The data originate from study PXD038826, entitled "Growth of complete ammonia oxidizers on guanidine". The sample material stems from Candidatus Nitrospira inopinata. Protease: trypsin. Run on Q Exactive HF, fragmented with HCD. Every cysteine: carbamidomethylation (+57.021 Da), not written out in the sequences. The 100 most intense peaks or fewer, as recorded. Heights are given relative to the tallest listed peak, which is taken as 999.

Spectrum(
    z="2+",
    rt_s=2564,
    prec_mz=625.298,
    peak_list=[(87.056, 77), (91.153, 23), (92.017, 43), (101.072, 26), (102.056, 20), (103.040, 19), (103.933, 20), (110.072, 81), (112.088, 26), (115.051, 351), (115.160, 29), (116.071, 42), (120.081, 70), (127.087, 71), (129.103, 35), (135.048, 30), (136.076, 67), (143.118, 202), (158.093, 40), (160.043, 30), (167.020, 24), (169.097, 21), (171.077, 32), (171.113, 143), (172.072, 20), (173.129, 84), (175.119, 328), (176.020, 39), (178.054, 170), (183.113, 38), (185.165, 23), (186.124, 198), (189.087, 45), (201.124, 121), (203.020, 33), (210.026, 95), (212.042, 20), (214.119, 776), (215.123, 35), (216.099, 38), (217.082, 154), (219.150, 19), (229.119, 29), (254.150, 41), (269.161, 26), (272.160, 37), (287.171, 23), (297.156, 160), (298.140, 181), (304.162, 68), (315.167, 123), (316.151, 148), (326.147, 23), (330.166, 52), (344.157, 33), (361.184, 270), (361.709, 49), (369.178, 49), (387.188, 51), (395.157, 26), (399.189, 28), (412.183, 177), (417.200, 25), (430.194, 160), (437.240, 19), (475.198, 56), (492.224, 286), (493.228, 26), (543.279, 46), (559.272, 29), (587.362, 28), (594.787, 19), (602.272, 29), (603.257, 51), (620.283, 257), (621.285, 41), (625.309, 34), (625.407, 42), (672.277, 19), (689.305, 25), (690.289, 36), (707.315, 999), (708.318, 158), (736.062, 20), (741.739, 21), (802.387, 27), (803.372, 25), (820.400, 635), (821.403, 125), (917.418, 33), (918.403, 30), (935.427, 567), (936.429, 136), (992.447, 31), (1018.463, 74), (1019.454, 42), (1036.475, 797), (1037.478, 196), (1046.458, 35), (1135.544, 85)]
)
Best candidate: (+43.01)-AVTDLSQMGER
Est. probability: 0.90
Modifications: carbamylation on the N-terminus
Calculated monoisotopic mass: 1248.5769 Da
Share of listed intensity explained: 81%
Precursor neutral mass: 1248.581 Da
Residues whose order the peaks leave open: none
Identified fragments:
- 707.315: y6
- 1036.475: y9
- 214.119: b2
- 820.400: y7
- 935.427: y8
- 115.051: b1
- 175.119: y1
- 492.224: y4
- 361.184: y3
- 620.283: y5
- 186.124: a2
- 1037.478: y9 isotope
- 298.140: internal VTD-H2O
- 412.183: b4-H2O
- 430.194: b4
- 297.156: b3-H2O
- 708.318: y6 isotope
- 217.082: internal TD
- 316.151: internal VTD
- 936.429: y8 isotope
- 821.403: y7 isotope
- 315.167: b3
- 201.124: internal VT
- 1135.544: y10
- 173.129: internal VT-CO
- 87.056: a1
- 1018.463: y9-H2O
- 304.162: y2
- 475.198: y4-NH3
- 330.166: internal TDL
- 603.257: y5-NH3
- 543.279: b5
- 189.087: internal TD-CO
- 621.285: y5 isotope
- 158.093: y1-NH3
- 216.099: internal SQ
- 183.113: internal VT-H2O
- 690.289: y6-NH3
- 215.123: b2 isotope
- 344.157: y3-NH3
- 917.418: y8-H2O
- 918.403: y8-NH3
- 229.119: internal DL
- 602.272: y5-H2O
- 559.272: y10-H2O^2
- 802.387: y7-H2O
- 101.072: Q immonium
- 493.228: y4 isotope
- 112.088: R-NH3 immonium
- 689.305: y6-H2O
- 417.200: internal TDLS
- 803.372: y7-NH3
- 287.171: a3
- 102.056: E immonium